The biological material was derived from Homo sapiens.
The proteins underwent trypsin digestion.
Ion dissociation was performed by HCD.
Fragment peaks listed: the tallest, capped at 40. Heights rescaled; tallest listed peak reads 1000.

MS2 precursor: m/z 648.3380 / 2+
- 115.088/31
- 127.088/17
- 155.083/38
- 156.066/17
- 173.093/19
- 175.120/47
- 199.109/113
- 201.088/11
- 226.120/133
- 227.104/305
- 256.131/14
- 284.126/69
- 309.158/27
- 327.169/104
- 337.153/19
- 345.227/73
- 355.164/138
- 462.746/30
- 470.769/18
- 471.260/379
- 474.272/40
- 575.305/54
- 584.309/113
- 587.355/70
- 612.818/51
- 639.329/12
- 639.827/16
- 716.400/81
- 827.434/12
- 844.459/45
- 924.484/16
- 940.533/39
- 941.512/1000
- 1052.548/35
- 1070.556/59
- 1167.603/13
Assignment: AGPEPQELQ(deam)GIR
Conf.: confident
Other candidates: nothing close
Formula: C55H90N16O20; Residues whose order the peaks leave open: G10-I11
Peak identities:
int GP-CO: 127.09
int GP: 155.08
y1: 175.12
int PE-CO: 199.11
b3: 226.12
int PE: 227.10
int GPE: 284.13
a4: 327.17
b4-H2O: 337.15
y3: 345.23
b4: 355.16
y8-NH3++: 462.75
y8++: 471.26
y4: 474.27
y10-H2O++: 575.31
y10++: 584.31
y5: 587.36
y11++: 612.82
precursor-H2O++: 639.33
precursor-NH3++: 639.83
y6: 716.40
y7-NH3: 827.43
y7: 844.46
y8-NH3: 924.48
y8: 941.51
y9-H2O: 1052.55
y9: 1070.56
y10: 1167.60